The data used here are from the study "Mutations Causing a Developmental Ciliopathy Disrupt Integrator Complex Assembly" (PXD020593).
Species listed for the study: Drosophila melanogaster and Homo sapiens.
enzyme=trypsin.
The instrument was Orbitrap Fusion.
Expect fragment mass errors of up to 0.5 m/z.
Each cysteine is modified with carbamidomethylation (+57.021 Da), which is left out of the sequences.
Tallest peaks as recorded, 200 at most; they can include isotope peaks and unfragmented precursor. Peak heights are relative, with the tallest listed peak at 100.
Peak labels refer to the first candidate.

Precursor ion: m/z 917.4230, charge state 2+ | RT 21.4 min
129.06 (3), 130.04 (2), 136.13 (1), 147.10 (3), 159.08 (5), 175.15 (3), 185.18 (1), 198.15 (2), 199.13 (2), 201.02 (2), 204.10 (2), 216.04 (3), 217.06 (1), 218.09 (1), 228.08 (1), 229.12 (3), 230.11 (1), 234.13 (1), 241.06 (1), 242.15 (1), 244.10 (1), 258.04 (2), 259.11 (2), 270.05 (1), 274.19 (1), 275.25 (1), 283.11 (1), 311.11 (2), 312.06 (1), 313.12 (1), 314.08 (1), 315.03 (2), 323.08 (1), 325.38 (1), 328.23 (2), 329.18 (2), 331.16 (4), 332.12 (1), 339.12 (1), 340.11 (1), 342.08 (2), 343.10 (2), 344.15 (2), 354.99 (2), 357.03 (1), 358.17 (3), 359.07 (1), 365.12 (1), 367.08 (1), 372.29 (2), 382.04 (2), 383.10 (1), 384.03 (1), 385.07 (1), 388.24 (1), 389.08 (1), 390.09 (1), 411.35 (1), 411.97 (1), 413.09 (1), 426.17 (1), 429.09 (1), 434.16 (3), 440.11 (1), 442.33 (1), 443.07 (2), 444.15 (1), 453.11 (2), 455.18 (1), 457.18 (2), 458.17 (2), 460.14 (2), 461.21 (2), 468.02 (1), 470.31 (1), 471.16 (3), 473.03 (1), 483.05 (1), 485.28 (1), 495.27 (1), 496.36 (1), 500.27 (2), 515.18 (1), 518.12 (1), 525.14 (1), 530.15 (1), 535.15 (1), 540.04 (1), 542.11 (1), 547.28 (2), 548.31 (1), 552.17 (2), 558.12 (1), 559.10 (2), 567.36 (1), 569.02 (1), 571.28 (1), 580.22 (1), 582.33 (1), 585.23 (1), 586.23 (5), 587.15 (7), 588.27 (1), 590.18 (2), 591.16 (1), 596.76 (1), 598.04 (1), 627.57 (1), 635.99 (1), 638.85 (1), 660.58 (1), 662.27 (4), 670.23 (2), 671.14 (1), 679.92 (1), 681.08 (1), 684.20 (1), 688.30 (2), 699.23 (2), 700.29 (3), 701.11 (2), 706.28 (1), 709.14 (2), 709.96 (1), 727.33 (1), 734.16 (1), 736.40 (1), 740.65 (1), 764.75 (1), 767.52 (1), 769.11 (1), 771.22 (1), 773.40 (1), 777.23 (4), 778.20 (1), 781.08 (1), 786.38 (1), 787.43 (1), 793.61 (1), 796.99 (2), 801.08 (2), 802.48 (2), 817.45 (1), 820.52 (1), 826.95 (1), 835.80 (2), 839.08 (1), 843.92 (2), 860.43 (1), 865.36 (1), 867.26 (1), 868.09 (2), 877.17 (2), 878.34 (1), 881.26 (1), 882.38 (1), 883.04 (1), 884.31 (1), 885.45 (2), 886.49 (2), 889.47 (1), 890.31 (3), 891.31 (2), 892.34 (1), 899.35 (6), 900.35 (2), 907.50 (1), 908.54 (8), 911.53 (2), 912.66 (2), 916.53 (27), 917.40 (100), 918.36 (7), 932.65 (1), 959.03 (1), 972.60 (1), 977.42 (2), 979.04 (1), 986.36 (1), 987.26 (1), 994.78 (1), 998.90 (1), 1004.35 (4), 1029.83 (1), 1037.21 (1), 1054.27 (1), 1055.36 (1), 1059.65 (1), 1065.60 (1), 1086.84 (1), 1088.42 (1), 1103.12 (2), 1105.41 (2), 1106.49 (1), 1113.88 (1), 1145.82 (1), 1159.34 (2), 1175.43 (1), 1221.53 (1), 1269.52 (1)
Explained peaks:
175.15 → y1
216.04 → b2
274.19 → y2
311.11 → b3-H2O
329.18 → b3
434.16 → y3
443.07 → b4
547.28 → y4
586.23 → a6
662.27 → y5
777.23 → y6
778.20 → y6+i
890.31 → y7
891.31 → y7+i
908.54 → p-H2O^2
1004.35 → y8
1105.41 → y9
1106.49 → y9+i
Proposed sequence: QSLNNGDTNLDDLCVR (prob. 99%)
Mods: only the fixed ones
Chemical formula: C72H120N24O30S
Precursor mass error: -0.5 ppm
Share of listed intensity explained: 11%
Bonds covered: 12 of 15
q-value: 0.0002
Protein: Smallminded, isoform A (smid, Q9VS62)
Position in protein: 888-903
Taxon: Drosophila melanogaster